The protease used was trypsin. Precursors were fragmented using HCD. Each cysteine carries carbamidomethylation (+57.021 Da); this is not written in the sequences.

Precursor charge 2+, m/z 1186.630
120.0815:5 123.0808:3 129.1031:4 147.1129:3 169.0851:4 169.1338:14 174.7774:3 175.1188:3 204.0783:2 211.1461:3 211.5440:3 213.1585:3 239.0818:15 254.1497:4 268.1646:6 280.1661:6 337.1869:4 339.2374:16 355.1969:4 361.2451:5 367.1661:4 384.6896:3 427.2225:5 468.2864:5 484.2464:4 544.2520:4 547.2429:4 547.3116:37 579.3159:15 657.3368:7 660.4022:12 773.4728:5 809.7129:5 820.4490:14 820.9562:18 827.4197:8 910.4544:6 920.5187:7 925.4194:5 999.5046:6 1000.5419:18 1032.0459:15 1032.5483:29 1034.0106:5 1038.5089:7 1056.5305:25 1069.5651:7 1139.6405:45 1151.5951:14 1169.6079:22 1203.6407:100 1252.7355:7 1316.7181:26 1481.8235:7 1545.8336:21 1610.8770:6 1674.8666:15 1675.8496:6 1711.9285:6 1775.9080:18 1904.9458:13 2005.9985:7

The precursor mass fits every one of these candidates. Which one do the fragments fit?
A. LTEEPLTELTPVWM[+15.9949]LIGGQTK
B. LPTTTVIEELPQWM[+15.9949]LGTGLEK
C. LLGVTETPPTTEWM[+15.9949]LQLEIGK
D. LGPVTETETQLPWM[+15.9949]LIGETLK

The peptide is LGPVTETETQLPWM[+15.9949]LIGETLK (D). The b and y ions that match come to 1 for A, 3 for B, 1 for C and 18 for D.

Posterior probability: 99%
Peak identities: 1203.6407 y10, 1139.6405 y10-CH4SO, 547.3116 y5, 1316.7181 y11, 1056.5305 b10, 1169.6079 b11, 1545.8336 y13, 1775.9080 y15, 579.3159 b6-H2O, 1674.8666 y14, 1151.5951 b11-H2O, 1904.9458 y16, 660.4022 y6, 827.4197 b8, 2005.9985 y17, 1252.7355 y11-CH4SO, 1038.5089 b10-H2O, 920.5187 y8, 910.4544 b9-H2O, 268.1646 b3, 1711.9285 y15-CH4SO, 1610.8770 y14-CH4SO, 773.4728 y7, 361.2451 y3, 468.2864 b5, 355.1969 GPVT internal, 254.1497 GPV internal, 129.1031 y1-H2O, 211.1461 LP internal, 147.1129 y1